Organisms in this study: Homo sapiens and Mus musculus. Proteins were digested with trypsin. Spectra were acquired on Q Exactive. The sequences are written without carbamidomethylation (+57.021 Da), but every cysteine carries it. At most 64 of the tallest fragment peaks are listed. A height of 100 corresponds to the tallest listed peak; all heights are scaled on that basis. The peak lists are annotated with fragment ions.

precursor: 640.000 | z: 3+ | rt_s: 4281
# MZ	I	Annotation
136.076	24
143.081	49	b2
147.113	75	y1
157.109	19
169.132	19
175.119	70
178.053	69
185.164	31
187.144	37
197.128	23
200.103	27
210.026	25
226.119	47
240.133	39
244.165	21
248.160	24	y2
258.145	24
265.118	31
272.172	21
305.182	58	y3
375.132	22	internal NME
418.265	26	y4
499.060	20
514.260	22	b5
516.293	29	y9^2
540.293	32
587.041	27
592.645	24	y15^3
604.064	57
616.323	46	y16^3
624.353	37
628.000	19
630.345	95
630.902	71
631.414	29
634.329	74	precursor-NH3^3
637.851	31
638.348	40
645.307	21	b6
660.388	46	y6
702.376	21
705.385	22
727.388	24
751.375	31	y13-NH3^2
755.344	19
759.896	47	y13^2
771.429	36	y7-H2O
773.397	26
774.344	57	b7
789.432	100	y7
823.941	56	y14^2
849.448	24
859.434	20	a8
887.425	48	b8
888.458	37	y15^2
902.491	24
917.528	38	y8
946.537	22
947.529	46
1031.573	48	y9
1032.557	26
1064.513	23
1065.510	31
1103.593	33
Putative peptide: AAEKNMEINKEELLGTK (99%)
Mods: none | Matched intensity: 44% | Bonds covered: 15 of 16 | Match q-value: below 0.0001 | Source protein: Small ribosomal subunit protein mS35 (MRPS35, P82673) | Taxon: Homo sapiens